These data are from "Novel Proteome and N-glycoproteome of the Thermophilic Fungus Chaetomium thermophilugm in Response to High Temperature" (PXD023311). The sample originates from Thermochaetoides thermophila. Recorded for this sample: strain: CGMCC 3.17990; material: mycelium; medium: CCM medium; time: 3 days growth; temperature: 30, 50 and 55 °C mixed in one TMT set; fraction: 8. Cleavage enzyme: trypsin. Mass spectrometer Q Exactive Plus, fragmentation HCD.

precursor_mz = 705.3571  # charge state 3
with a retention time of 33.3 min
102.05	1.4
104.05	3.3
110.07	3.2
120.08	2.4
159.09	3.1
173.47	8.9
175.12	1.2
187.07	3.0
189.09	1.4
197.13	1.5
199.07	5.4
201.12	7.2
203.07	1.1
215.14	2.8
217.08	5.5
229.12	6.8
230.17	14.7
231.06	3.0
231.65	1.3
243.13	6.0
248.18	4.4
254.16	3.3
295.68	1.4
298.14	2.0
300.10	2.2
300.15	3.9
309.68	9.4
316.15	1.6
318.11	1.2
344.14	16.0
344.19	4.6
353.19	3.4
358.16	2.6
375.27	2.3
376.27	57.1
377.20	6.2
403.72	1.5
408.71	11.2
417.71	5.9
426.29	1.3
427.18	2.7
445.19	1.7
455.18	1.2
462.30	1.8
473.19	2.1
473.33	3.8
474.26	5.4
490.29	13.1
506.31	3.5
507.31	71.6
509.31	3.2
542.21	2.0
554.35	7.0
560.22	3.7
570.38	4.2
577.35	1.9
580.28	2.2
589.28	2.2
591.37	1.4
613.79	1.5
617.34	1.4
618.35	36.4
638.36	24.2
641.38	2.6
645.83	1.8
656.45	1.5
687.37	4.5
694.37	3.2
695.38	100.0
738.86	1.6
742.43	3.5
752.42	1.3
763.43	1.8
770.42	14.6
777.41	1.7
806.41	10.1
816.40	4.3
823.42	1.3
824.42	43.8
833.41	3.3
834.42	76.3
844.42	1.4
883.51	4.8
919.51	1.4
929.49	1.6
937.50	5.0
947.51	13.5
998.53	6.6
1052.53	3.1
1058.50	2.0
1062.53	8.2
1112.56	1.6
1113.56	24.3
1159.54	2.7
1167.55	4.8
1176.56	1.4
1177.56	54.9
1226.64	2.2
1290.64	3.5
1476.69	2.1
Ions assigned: y1 (376.27); y2 (507.31); y2²⁺ (254.16); y3 (638.36); y4 (695.38); y5 (824.42); y6 (937.50); y7 (1052.53); y8 (1167.55); b1 (377.20); b2 (490.29); b3 (618.35); b5 (834.42); b6 (947.51); b7 (1062.53); b8 (1177.56); b9 (1290.64); y5-H2O (806.41); b2-CH4SO (426.29); b3-CH4SO (554.35); b4-CH4SO (641.38); b4-H2O (687.37); b5-CH4SO (770.42); b6-CH4SO (883.51); b6-H2O (929.49); b7-CH4SO (998.53); b8-CH4SO (1113.56); b8-H2O (1159.54); b9-CH4SO (1226.64); a2 (462.30); a6 (919.51); int. EG (187.07); int. SE-CO (189.09); int. SE-H2O (199.07); int. ID-CO (201.12); int. DD-CO (203.07); int. EI-CO (215.14); int. SE (217.08); int. ID (229.12); int. DD (231.06); int. EI (243.13); int. EGM-H2O (300.10); int. LEG (300.15); int. EGM (318.11); int. IDD (344.14); int. EID (358.16); int. SEID (445.19); int. EIDD (473.19); imm(E) (102.05); imm(M) (104.05); intact tag (230.17)
Top candidate: [TMT6plex]-M[Oxidation]IQSEIDDLEGMMK[TMT6plex] [very strong, 99%]
Mods: a TMT 6/10/11-plex tag on the N-terminus, oxidation on M1 and a TMT 6/10/11-plex tag on K14
Chemical formula: C83[13C]8H154N18[15N]2O30S3
Calculated monoisotopic mass: 2113.0511 Da
Bonds covered: 12 of 13
From protein: Uncharacterized protein (CTHT_0060540, G0SF23)
Species: Chaetomium thermophilum
Neutral mass: 2113.049 Da
Residues whose order the peaks leave open: S4-E5